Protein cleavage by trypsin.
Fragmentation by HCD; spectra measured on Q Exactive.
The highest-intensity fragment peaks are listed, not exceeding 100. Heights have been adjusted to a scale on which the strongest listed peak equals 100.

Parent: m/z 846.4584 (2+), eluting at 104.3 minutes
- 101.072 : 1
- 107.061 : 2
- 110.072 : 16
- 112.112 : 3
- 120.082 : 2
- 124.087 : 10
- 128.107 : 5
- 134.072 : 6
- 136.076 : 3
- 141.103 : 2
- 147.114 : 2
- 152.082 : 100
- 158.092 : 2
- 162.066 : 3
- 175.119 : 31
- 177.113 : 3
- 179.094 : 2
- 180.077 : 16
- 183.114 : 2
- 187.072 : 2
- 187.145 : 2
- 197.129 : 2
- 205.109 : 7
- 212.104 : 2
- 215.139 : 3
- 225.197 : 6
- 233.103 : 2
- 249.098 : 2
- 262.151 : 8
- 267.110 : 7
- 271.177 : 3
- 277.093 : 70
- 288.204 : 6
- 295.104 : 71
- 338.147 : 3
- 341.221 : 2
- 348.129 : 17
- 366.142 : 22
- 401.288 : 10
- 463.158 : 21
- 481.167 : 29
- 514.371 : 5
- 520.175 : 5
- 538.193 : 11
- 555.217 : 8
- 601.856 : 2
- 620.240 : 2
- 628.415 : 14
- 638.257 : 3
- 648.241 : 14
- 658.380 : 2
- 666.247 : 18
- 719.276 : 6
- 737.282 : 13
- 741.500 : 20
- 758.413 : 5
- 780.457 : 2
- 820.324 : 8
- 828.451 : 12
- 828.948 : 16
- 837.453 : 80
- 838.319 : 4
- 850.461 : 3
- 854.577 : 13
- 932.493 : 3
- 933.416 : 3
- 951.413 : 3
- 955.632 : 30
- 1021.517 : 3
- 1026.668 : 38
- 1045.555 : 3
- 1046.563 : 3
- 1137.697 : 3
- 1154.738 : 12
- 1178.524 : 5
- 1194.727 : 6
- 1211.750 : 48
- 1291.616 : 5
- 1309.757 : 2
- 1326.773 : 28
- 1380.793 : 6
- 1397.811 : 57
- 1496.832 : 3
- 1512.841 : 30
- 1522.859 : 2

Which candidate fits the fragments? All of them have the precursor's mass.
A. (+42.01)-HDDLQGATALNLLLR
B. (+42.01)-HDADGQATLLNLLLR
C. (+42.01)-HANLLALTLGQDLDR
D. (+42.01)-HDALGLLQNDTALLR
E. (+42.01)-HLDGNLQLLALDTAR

Select B ((+42.01)-HDADGQATLLNLLLR).

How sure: 90%
Identified fragments:
* 175.119 = y1
* 288.204 = y2
* 401.288 = y3
* 514.371 = y4
* 628.415 = y5
* 741.500 = y6
* 854.577 = y7
* 955.632 = y8
* 1026.668 = y9
* 1154.738 = y10
* 1211.750 = y11
* 1326.773 = y12
* 1397.811 = y13
* 1512.841 = y14
* 180.077 = b1
* 295.104 = b2
* 366.142 = b3
* 481.167 = b4
* 538.193 = b5
* 666.247 = b6
* 737.282 = b7
* 951.413 = b9
* 1291.616 = b12
* 158.092 = y1-NH3
* 271.177 = y2-NH3
* 1137.697 = y10-NH3
* 1194.727 = y11-NH3
* 1309.757 = y12-NH3
* 1380.793 = y13-NH3
* 277.093 = b2-H2O
* 348.129 = b3-H2O
* 463.158 = b4-H2O
* 520.175 = b5-H2O
* 648.241 = b6-H2O
* 719.276 = b7-H2O
* 820.324 = b8-H2O
* 933.416 = b9-H2O
* 152.082 = a1
* 267.110 = a2
* 338.147 = a3
* 638.257 = a6
* 837.453 = p-H2O 2+
* 187.072 = DA internal
* 187.145 = TL-CO internal
* 197.129 = TL-H2O internal
* 215.139 = TL internal
* 341.221 = LLN internal
* 101.072 = Q immonium
* 110.072 = H immonium